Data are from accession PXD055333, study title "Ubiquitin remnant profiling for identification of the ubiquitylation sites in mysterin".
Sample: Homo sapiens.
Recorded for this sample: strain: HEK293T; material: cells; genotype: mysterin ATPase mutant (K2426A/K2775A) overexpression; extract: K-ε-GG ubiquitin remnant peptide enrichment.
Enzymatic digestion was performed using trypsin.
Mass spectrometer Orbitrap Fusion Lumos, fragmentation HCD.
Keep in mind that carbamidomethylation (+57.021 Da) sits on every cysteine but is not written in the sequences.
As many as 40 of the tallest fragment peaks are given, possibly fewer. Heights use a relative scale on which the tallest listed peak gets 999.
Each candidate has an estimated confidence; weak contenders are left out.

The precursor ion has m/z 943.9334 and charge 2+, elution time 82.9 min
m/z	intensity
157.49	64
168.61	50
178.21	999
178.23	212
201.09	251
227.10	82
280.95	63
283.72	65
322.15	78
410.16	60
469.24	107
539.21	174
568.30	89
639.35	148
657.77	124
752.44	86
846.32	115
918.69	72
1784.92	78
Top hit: [-17.0265]-QSNPEFCPEK[+114.0429]VALAEA (90%)
Mods: cyclisation to pyroglutamate on the N-terminus and a diglycine remnant of ubiquitin on K10 | Intensity explained: 34% | Bonds covered: 4 of 15 | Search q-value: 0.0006 | Source protein: Transmembrane protein 248 (TMEM248, Q9NWD8) | Protein positions: 299-314 | Residues the ladder does not order: Q1-P4, F6-C7, P8-K10, V11-A16
Fragment matches:
157.49	64	?
168.61	50	?
178.21	999	?
178.23	212	?
201.09	251	y2-H2O+
227.10	82	?
280.95	63	?
283.72	65	?
322.15	78	?
410.16	60	b4+
469.24	107	int PEK[+114.0429]
539.21	174	b5+
568.30	89	?
639.35	148	int PEK[+114.0429]VA
657.77	124	b10++
752.44	86	?
846.32	115	b7+
918.69	72	?
1784.92	78	?